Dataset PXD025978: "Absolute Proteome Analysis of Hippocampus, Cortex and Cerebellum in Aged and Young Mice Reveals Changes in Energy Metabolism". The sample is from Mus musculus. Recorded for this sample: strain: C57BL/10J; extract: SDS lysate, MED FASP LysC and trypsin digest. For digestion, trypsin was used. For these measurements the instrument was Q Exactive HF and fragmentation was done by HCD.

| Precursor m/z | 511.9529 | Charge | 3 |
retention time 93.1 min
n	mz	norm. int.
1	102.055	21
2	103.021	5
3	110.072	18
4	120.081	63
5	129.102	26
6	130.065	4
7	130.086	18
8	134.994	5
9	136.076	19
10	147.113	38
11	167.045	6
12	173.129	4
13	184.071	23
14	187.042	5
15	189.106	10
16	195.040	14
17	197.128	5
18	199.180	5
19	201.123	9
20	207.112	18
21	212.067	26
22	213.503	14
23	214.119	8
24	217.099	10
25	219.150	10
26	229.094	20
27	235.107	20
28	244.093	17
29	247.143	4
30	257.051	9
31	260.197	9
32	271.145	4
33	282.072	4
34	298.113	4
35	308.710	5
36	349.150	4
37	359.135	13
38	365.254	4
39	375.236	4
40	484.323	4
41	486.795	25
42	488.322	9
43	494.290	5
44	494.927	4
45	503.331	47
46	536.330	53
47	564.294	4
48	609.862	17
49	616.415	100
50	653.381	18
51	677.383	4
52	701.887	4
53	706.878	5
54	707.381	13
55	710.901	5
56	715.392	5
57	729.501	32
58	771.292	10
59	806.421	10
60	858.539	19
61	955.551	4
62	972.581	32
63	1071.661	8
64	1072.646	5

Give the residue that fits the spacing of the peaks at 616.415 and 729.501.
A difference of 113.086 is observed; it matches leucine or isoleucine (L/I), residue mass 113.084.

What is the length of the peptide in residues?
Residues: 13.

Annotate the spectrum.
147.113 → y1
260.197 → y2
503.331 → y4
616.415 → y5
308.710 → y5 2+
729.501 → y6
365.254 → y6 2+
858.539 → y7
972.581 → y8
486.795 → y8 2+
1071.661 → y9
536.330 → y9 2+
609.862 → y10 2+
653.381 → y11 2+
229.094 → b2
129.102 → y1-H2O
130.086 → y1-NH3
955.551 → y8-NH3
701.887 → y12-NH3 2+
212.067 → b2-NH3
298.113 → b3-H2O
173.129 → int IS-CO
201.123 → int IS
207.112 → int SF-CO
214.119 → int VN
217.099 → int SF-H2O
219.150 → int FV-CO
235.107 → int SF
244.093 → int NE
247.143 → int FV
349.150 → int NSF
102.055 → imm. E
120.081 → imm. F

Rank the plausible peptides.
NNSFVNEIISRIK
Match confidence: almost certain, 99%